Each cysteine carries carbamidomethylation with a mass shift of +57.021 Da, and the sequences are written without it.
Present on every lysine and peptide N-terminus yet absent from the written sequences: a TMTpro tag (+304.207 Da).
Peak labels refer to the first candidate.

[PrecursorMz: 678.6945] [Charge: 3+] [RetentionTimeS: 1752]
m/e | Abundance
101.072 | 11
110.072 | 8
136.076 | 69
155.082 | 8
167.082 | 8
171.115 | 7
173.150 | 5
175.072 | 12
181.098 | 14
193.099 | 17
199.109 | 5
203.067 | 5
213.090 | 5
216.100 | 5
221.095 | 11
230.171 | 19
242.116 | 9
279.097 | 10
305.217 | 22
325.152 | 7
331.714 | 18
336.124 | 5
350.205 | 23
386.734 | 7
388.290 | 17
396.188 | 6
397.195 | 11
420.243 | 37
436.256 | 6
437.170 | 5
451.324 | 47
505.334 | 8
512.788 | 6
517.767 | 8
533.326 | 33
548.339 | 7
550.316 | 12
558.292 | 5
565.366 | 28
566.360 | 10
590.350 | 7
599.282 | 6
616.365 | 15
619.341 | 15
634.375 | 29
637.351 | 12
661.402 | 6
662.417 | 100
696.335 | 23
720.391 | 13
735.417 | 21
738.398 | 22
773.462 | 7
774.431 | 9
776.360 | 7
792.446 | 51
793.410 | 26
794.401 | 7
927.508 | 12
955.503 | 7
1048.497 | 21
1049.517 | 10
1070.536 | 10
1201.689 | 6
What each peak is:
y3	662.417
Imm-Y	136.076
b5	792.446
y1	451.324
b1	420.243
b2	533.326
b3	634.375
y2	565.366
tag ion	305.217
b4	735.417
y3++	331.714
int. GY-CO	193.099
b3-H2O	616.365
int. SS	175.072
a6	927.508
Imm-Q	101.072
int. GY	221.095
b7	1070.536
int. YD	279.097
b5-H2O	774.431
a2	505.334
y2-NH3	548.339
b6	955.503
int. SQ	216.100
int. DS	203.067
int. TGYD	437.170
Top hit: DITTGYDSSQPNK - firm
Mods: only the fixed ones | Precursor error: +2.7 ppm | Share of listed intensity explained: 60% | Bond coverage: 10 of 12 | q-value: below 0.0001 | From protein: Glucose 1,6-bisphosphate synthase (Pgm2l1, Q8CAA7) | Measured neutral mass: 2033.062 Da

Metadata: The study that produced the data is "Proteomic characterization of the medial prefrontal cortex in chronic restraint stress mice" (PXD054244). In terms of species, the sample is from Mus musculus. Chronic restraint stress was used to model depression in mice, and proteins of the medial prefrontal cortex were compared between stressed and control mice by TMT-labelled quantitative proteomics. Differential proteins were analysed for functional enrichment, pointing to synaptic function, autophagy and Wnt2b/beta-catenin signalling. The protease here was trypsin. Acquisition instrument: Orbitrap Fusion Lumos.